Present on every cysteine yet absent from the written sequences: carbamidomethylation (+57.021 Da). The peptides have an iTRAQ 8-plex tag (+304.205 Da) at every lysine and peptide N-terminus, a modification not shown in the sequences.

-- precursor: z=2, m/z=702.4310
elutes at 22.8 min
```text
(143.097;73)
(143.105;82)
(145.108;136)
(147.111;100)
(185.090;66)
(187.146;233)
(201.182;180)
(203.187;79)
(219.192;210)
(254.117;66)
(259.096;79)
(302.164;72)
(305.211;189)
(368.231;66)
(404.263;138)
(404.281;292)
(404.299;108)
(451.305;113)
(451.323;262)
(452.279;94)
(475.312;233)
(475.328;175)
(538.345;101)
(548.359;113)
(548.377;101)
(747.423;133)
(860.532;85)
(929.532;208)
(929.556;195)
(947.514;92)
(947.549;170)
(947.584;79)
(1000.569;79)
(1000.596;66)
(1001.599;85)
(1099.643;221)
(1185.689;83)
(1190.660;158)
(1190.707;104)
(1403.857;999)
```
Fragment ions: y1 451.323, y2 538.345, y5 929.532, y6 1000.569, b1 404.281, b2 475.312, whole tag 305.211
Top hit: VAPFFSK
Chance of being right: 0.95
Mods: only the fixed ones
Molecular formula: C54[13C]14H106N14[15N]2O15
Calculated mass: 1402.8434 Da
Precursor error: +2.9 ppm
Cleavages seen: 4 of 6
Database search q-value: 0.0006
Neutral mass: 1402.847 Da
Residues the ladder does not order: P3-F5

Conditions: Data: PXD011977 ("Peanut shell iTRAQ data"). In terms of species, the sample is from Arachis hypogaea. Experimental condition: run type: fraction series; material: shell; extract: high-pH reversed-phase peptide fraction; itraq channels: mixed treatment conditions. Protein cleavage by trypsin. Acquired on TripleTOF 5600.